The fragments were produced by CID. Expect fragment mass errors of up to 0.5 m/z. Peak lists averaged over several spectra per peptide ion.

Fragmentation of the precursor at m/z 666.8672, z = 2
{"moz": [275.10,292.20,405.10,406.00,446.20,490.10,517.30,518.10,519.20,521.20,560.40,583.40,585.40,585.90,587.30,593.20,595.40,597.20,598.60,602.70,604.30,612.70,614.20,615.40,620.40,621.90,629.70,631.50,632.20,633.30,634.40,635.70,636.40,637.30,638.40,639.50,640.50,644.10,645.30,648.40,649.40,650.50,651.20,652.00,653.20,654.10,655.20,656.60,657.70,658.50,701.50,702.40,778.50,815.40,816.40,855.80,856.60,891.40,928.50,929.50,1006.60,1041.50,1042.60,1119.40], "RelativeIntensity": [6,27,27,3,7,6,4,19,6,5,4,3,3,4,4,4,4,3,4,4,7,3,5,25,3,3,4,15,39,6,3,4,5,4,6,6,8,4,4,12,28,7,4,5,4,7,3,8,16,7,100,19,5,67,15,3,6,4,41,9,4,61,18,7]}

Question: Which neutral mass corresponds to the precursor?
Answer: That works out to 1331.720 Da: (m/z − 1.00728) × 2.

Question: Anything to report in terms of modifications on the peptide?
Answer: Modifications to report: none.

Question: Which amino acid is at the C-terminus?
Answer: It is arginine (R).

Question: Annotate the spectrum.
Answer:
446.20,y4
517.30,y5
701.50,y7
815.40,y8
928.50,y9
1041.50,y10
292.20,b2
405.10,b3
518.10,b4
632.20,b5
587.30,y6-NH3
275.10,b2-NH3
614.20,b5-H2O
615.40,b5-NH3
657.70,parent-H2O++
406.00,b3 iso1
519.20,b4 iso1
633.30,b5 iso1
702.40,y7 iso1
929.50,y9 iso1
1042.60,y10 iso1

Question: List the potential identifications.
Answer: YQLLNPSASALR, almost certain, 99%

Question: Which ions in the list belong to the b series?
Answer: b2, b3, b4 and b5.

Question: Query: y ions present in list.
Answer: y4, y5, y7, y8, y9 and y10.